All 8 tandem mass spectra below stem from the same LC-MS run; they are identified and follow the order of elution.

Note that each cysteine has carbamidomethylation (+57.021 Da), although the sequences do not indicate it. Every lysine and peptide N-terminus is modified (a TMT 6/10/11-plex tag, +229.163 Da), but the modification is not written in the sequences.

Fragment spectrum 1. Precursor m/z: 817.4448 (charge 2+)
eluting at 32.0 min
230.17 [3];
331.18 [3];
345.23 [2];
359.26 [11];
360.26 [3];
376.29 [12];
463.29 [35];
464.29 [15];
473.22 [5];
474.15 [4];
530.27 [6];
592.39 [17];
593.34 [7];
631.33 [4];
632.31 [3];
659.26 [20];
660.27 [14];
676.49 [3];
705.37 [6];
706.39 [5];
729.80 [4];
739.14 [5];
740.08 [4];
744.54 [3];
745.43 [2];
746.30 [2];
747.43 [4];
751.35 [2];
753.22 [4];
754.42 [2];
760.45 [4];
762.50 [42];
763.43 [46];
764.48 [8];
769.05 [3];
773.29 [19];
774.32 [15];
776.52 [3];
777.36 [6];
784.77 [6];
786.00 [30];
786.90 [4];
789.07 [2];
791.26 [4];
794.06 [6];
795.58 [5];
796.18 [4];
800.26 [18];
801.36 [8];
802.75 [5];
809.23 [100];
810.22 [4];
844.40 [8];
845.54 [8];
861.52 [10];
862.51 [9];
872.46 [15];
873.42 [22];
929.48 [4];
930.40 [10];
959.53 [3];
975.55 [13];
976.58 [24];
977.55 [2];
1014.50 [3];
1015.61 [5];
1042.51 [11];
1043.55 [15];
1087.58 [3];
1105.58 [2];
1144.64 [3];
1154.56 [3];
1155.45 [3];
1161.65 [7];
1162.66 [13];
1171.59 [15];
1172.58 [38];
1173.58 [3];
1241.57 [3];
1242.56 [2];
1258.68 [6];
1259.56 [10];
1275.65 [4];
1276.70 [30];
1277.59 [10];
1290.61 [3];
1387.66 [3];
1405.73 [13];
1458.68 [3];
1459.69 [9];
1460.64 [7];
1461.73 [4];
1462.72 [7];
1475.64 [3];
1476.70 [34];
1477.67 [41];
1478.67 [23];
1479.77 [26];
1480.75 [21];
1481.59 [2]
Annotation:
m/z 331.18: a1
m/z 359.26: b1
m/z 360.26: b1 iso1
m/z 376.29: y1
m/z 463.29: y2
m/z 464.29: y2 iso1
m/z 473.22: b2
m/z 530.27: b3
m/z 592.39: y3
m/z 593.34: y3 iso1
m/z 631.33: a4
m/z 659.26: b4
m/z 705.37: y4
m/z 744.54: y5-H2O
m/z 762.50: y5
m/z 773.29: b5
m/z 844.40: a6 or y6-NH3
m/z 861.52: y6
m/z 872.46: b6
m/z 929.48: b7
m/z 975.55: y7
m/z 1014.50: a8
m/z 1042.51: b8
m/z 1087.58: y8-NH3
m/z 1144.64: y9-NH3
m/z 1154.56: b9-NH3
m/z 1161.65: y9
m/z 1171.59: b9
m/z 1241.57: b10-NH3
m/z 1242.56: b10-NH3 iso1
m/z 1275.65: y10
Matches: {"ENGENVGLESK": "99%"}
Mods: only the fixed ones
Calculated mass: 1632.8725 Da
Precursor mass error: +1.6 ppm
Measured neutral mass: 1632.875 Da
Order not fixed by the main ion series: none

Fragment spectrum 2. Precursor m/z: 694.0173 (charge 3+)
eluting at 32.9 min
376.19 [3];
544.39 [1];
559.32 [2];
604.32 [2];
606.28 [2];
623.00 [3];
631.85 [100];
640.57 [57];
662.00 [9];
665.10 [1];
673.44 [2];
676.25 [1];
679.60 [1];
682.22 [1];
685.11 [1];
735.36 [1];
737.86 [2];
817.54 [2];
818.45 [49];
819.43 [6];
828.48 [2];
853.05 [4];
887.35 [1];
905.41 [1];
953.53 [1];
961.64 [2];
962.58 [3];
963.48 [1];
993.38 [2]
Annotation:
m/z 604.32: b4
m/z 606.28: y6
m/z 623.00: y11-H2O^2
m/z 631.85: y11^2
m/z 737.86: b11^2
m/z 818.45: b6
m/z 819.43: b6 iso1
m/z 853.05: b13^2
m/z 993.38: y9
Matches: {"SSSLVDIREEETEGGSR": "90%"}
Mods: only the fixed ones
Calculated mass: 2079.0283 Da
Precursor mass error: +0.9 ppm
Measured neutral mass: 2079.030 Da
Order not fixed by the main ion series: S1-L4, V5-D6, I7-R8, T12-E13, G14-R17

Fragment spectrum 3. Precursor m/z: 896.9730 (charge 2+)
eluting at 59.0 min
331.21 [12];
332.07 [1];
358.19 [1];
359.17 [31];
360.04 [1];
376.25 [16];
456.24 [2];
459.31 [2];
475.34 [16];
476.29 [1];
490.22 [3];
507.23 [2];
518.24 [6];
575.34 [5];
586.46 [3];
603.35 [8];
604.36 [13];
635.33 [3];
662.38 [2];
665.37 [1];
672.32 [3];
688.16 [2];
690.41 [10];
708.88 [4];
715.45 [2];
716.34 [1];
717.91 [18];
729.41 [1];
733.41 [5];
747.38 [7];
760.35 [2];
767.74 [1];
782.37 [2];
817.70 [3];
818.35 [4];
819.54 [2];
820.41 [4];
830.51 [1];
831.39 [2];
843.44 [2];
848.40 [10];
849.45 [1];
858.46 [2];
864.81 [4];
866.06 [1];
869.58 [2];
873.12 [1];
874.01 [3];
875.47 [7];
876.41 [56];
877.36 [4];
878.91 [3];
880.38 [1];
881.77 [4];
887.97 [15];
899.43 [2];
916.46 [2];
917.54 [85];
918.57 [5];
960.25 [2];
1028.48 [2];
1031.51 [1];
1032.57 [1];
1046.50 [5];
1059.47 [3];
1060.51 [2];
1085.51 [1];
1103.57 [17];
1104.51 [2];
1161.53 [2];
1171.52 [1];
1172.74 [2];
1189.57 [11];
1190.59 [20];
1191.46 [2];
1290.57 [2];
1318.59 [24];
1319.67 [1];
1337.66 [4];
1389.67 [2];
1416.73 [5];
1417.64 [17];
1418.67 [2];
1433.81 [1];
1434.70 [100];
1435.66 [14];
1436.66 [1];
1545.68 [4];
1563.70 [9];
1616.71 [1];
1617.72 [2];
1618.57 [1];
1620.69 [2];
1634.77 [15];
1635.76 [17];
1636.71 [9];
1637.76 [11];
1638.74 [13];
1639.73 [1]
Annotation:
m/z 331.21: a1
m/z 359.17: b1
m/z 360.04: b1 iso1
m/z 376.25: y1
m/z 475.34: y2
m/z 476.29: y2 iso1
m/z 575.34: a3
m/z 586.46: y3-H2O
m/z 603.35: b3
m/z 604.36: y3
m/z 662.38: a4
m/z 672.32: b4-H2O
m/z 690.41: b4
m/z 708.88: y11-H2O^2
m/z 717.91: y11^2
m/z 733.41: y4
m/z 747.38: b5
m/z 820.41: y5
m/z 848.40: a6
m/z 876.41: b6
m/z 877.36: b6 iso1
m/z 887.97: prec-H2O^2
m/z 917.54: y6
m/z 918.57: y6 iso1
m/z 1028.48: y7-H2O
m/z 1046.50: y7
m/z 1060.51: b8
m/z 1103.57: y8
m/z 1104.51: y8 iso1
m/z 1189.57: b9
m/z 1190.59: y9
m/z 1191.46: y9 iso1
m/z 1318.59: b10
m/z 1337.66: y10
m/z 1416.73: y11-H2O
m/z 1417.64: b11
m/z 1418.67: b11 iso1
m/z 1434.70: y11
m/z 1435.66: y11 iso1
Matches: {"EPFSGEPSEEVK": "99%"}
Mods: only the fixed ones
Calculated mass: 1791.9296 Da
Precursor mass error: +1.0 ppm
Measured neutral mass: 1791.931 Da
Order not fixed by the main ion series: none

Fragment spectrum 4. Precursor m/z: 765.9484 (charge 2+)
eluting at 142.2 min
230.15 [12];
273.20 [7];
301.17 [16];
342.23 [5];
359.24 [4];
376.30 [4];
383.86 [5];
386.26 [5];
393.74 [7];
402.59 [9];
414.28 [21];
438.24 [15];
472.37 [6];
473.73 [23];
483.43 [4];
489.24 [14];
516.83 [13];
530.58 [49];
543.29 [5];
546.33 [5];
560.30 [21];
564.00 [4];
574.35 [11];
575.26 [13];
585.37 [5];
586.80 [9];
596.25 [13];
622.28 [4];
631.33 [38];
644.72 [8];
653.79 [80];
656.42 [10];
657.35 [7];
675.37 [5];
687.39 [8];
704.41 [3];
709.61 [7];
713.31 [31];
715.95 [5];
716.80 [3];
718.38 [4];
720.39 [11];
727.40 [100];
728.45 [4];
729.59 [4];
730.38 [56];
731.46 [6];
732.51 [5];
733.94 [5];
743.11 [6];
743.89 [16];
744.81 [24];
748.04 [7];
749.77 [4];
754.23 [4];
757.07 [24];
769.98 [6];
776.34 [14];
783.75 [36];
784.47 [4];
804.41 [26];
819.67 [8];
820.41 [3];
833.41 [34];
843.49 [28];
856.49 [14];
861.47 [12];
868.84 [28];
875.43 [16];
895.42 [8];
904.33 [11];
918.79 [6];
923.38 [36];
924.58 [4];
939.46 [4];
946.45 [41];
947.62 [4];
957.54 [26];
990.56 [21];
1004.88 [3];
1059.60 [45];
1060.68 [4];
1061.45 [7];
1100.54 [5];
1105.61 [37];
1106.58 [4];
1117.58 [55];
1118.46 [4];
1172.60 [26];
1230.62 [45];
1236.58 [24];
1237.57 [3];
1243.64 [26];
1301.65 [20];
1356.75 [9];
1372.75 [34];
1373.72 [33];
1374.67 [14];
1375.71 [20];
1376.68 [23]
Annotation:
m/z 273.20: a1
m/z 301.17: b1
m/z 342.23: y3-NH3
m/z 359.24: y3
m/z 386.26: a2
m/z 414.28: b2
m/z 472.37: y4
m/z 546.33: a3
m/z 574.35: b3
m/z 585.37: y5
m/z 656.42: y6
m/z 675.37: b4
m/z 727.40: y7
m/z 728.45: y7 iso1
m/z 757.07: prec-H2O^2
m/z 776.34: a5
m/z 804.41: b5
m/z 856.49: y8
m/z 875.43: b6
m/z 939.46: y9-H2O
m/z 946.45: b7
m/z 947.62: b7 iso1
m/z 957.54: y9
m/z 1059.60: b8
m/z 1060.68: b8 iso1
m/z 1100.54: y10-NH3
m/z 1117.58: y10
m/z 1118.46: y10 iso1
m/z 1172.60: b9
m/z 1230.62: y11
m/z 1243.64: b10
m/z 1356.75: b11
Matches: {"ALCTEAALIALR": "99%"}
Mods: only the fixed ones
Calculated mass: 1529.8802 Da
Precursor mass error: +1.3 ppm
Measured neutral mass: 1529.882 Da
Order not fixed by the main ion series: none

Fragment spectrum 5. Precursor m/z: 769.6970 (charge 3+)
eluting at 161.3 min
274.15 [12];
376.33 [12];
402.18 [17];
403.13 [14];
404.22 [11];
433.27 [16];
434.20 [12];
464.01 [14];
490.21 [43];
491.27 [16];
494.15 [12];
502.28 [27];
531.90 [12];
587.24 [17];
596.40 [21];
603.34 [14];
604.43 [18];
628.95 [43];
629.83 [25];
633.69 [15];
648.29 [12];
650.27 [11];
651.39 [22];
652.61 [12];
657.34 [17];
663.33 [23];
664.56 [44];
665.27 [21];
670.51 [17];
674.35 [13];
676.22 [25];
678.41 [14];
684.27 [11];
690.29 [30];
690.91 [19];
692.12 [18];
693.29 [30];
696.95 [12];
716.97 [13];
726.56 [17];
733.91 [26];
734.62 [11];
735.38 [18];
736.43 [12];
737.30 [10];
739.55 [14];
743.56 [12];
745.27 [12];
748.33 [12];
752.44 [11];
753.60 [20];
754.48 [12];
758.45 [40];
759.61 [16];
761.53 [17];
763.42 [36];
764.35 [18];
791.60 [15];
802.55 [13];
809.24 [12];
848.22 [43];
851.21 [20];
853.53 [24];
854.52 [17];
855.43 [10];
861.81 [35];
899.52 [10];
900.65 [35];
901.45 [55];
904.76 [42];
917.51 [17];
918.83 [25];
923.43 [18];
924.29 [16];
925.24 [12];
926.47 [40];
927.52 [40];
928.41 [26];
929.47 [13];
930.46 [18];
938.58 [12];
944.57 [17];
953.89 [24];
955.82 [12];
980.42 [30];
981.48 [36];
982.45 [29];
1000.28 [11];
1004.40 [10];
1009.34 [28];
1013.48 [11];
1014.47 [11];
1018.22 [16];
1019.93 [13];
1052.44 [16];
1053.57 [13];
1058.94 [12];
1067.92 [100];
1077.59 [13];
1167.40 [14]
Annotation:
m/z 274.15: y2
m/z 490.21: y4
m/z 491.27: y4 iso1
m/z 628.95: b8^2
m/z 650.27: b3
m/z 664.56: b9^2
m/z 676.22: y5
m/z 763.42: b4 or y6
m/z 900.65: b13-H2O^2
m/z 923.43: y7
m/z 926.47: b5
m/z 980.42: y8
m/z 1013.48: b6
Matches: {"LCFIYSQDAGCSWSEVR": "90%"}
Mods: only the fixed ones
Calculated mass: 2306.0663 Da
Precursor mass error: +1.3 ppm
Measured neutral mass: 2306.069 Da
Order not fixed by the main ion series: L1-F3, I4-Y5, Q7-D8, C11-S12, S14-E15, V16-R17

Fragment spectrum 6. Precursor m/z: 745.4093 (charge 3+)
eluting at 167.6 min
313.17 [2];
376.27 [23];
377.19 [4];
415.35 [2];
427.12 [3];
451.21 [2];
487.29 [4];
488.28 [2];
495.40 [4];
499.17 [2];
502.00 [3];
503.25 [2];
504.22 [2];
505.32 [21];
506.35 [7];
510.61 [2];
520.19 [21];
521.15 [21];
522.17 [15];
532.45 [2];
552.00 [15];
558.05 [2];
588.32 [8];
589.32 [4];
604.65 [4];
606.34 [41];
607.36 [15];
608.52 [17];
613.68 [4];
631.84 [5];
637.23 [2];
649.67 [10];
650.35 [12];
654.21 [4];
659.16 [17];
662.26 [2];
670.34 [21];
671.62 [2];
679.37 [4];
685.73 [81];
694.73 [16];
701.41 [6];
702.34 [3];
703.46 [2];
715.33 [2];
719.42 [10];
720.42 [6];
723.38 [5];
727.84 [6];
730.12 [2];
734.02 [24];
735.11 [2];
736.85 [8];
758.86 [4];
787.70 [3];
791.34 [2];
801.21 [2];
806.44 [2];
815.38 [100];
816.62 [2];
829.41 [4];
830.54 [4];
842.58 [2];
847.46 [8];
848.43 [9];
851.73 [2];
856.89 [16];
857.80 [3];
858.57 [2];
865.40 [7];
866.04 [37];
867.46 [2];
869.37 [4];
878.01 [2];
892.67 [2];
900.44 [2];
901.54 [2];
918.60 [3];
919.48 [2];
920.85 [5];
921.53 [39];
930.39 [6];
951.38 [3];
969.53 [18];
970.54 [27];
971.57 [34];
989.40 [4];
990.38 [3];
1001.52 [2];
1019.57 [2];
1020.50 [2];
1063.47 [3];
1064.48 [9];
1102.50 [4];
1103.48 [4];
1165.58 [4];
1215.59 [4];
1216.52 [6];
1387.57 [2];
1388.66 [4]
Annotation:
m/z 376.27: y1
m/z 377.19: y1 iso1
m/z 487.29: y2-H2O
m/z 505.32: y2
m/z 506.35: y2 iso1
m/z 552.00: b7^2
m/z 588.32: y3-H2O
m/z 606.34: y3
m/z 607.36: y3 iso1
m/z 608.52: b8^2
m/z 649.67: b9-H2O^2
m/z 659.16: b9^2
m/z 685.73: b10-H2O^2
m/z 694.73: b10^2
m/z 719.42: y4
m/z 720.42: y4 iso1
m/z 815.38: b12^2
m/z 847.46: y5
m/z 856.89: b13-H2O^2 or b13-NH3^2
m/z 901.54: y6-NH3
m/z 918.60: y6
m/z 919.48: y6 iso1
m/z 971.57: b6-H2O
m/z 989.40: b6
m/z 990.38: b6 iso1
m/z 1019.57: y7
m/z 1102.50: b7
m/z 1215.59: b8
m/z 1387.57: b10
Matches: {"QQNEMEILTAQLTEK": "99%"}
Mods: only the fixed ones
Calculated mass: 2233.2030 Da
Precursor mass error: +1.4 ppm
Measured neutral mass: 2233.206 Da
Order not fixed by the main ion series: Q1-E6

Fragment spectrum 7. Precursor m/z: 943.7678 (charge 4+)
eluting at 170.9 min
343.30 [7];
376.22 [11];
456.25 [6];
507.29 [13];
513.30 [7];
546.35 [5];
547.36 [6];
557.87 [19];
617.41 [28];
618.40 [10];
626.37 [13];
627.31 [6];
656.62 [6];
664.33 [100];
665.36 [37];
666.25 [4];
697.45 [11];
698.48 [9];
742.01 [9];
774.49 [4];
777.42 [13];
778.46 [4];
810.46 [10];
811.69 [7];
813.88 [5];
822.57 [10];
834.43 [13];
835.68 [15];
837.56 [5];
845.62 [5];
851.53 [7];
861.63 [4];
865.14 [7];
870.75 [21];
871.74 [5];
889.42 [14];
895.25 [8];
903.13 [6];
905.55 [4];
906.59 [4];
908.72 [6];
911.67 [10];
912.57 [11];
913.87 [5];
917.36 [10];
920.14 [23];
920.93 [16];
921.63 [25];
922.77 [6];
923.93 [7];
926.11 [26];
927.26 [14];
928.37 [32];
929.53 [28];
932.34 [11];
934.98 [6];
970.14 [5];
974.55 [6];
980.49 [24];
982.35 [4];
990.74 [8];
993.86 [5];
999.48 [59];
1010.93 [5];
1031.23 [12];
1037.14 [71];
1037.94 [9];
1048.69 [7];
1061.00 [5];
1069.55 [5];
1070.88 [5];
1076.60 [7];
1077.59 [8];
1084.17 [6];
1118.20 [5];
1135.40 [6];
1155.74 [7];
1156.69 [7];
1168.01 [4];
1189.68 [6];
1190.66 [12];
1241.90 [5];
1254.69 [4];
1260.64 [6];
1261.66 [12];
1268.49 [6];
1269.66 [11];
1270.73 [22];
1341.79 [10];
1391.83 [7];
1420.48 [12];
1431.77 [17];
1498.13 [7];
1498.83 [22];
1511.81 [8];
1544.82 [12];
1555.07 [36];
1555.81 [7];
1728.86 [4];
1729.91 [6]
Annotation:
m/z 507.29: b7^2
m/z 557.87: b8^2
m/z 664.33: y6
m/z 665.36: y6 iso1
m/z 742.01: b12^2
m/z 777.42: y7
m/z 778.46: y7 iso1
m/z 813.88: b14^2
m/z 834.43: y8
m/z 870.75: b15^2
m/z 990.74: y10
m/z 1048.69: b19^2
m/z 1084.17: b20^2
m/z 1391.83: b27^2
m/z 1420.48: b28^2
m/z 1555.07: b31^2
Matches: {"RLEDQAATPTGLGSLTPSAAGSTASLVGVGLPPPTPR": "99%"}
Mods: only the fixed ones
Calculated mass: 3771.0370 Da
Precursor mass error: +1.4 ppm
Measured neutral mass: 3771.042 Da
Order not fixed by the main ion series: R1-A7, P9-L12, G13-S14, T16-A19, G21-V27, P32-R37

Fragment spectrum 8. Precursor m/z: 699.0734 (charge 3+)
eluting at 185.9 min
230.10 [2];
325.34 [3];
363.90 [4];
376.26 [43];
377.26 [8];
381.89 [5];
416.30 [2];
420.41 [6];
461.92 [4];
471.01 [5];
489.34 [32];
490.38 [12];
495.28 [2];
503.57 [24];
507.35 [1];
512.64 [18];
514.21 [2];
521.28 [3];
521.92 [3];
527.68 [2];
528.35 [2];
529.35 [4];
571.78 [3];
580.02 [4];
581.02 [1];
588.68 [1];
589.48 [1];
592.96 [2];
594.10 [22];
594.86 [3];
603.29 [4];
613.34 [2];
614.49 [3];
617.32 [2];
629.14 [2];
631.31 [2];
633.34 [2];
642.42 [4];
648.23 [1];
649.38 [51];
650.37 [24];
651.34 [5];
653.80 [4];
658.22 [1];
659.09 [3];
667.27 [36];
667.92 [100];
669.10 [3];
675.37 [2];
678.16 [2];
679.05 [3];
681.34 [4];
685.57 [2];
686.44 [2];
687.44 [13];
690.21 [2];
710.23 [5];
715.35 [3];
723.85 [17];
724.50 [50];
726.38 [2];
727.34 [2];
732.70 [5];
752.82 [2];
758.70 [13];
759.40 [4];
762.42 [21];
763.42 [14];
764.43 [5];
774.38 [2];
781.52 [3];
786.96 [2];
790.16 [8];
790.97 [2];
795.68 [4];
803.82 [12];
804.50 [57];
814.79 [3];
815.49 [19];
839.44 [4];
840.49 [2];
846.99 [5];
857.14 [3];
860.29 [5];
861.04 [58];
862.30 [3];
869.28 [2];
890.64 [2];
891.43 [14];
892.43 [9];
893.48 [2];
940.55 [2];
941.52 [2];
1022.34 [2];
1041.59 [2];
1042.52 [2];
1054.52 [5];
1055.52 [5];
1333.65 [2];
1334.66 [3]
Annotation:
m/z 363.90: b4^2
m/z 376.26: y1
m/z 420.41: b5^2
m/z 471.01: b6^2
m/z 489.34: y2
m/z 490.38: y2 iso1
m/z 521.28: b7^2
m/z 594.10: b8-H2O^2
m/z 613.34: b3
m/z 649.38: y3
m/z 650.37: y3 iso1
m/z 667.27: b9^2
m/z 723.85: b10^2
m/z 726.38: b4
m/z 762.42: y4
m/z 803.82: b11^2
m/z 839.44: b5
m/z 840.49: b5 iso1
m/z 891.43: y5
m/z 892.43: y5 iso1
m/z 940.55: b6
m/z 1041.59: b7
m/z 1054.52: y6
m/z 1333.65: b9
Matches: {"FHVLLTTYEICLK": "99%"}
Mods: only the fixed ones
Calculated mass: 2094.1953 Da
Precursor mass error: +1.5 ppm
Measured neutral mass: 2094.198 Da
Order not fixed by the main ion series: F1-V3

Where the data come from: Derived from Homo sapiens. Digestion was done with trypsin. Instrument: Orbitrap Fusion Lumos (fragmentation by CID). Fragment tolerance: 0.5 m/z.